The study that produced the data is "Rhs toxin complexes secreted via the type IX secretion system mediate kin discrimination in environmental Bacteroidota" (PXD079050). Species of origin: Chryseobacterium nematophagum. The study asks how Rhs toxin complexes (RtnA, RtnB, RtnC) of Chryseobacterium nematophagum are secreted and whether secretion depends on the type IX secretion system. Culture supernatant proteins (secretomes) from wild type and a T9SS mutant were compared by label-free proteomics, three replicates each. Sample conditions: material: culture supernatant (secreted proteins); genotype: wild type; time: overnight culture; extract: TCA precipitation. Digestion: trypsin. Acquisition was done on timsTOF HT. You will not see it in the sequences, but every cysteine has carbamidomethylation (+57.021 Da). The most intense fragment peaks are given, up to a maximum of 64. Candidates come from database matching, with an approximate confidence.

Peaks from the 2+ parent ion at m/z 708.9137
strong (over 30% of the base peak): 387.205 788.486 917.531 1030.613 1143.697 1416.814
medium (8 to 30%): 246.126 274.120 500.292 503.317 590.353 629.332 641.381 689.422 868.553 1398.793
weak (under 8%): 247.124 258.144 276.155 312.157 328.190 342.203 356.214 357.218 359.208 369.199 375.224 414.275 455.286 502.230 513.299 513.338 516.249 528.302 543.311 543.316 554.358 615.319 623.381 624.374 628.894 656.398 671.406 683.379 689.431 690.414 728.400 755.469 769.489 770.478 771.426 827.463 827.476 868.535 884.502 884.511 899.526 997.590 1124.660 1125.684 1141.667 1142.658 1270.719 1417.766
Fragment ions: 276.155 = y2 | 375.224 = y3 | 503.317 = y4 | 590.353 = y5 | 689.422 = y6 | 788.486 = y7 | 917.531 = y8 | 1030.613 = y9 | 1143.697 = y10 | 628.894 = y11²⁺ | 274.120 = b2 | 387.205 = b3 | 500.292 = b4 | 629.332 = b5 | 728.400 = b6 | 827.463 = b7 | 1141.667 = b10 | 1270.719 = b11 | 258.144 = y2-H2O | 671.406 = y6-H2O | 770.478 = y7-H2O | 899.526 = y8-H2O | 1125.684 = y10-H2O | 369.199 = b3-H2O | 246.126 = a2 | 359.208 = a3 | 1416.814 = precursor | 342.203 = int LEV | 455.286 = int LLEV
Top hit: CILLEVVSKVQ[+0.9840]K 99%
Modified residues: deamidation on Q11
Precursor error: +5.0 ppm
Matched intensity: 80%
Bonds covered: 11 of 11
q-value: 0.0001
Taxon: Chryseobacterium nematophagum
Precursor neutral mass: 1415.813 Da
Residues whose order the peaks leave open: none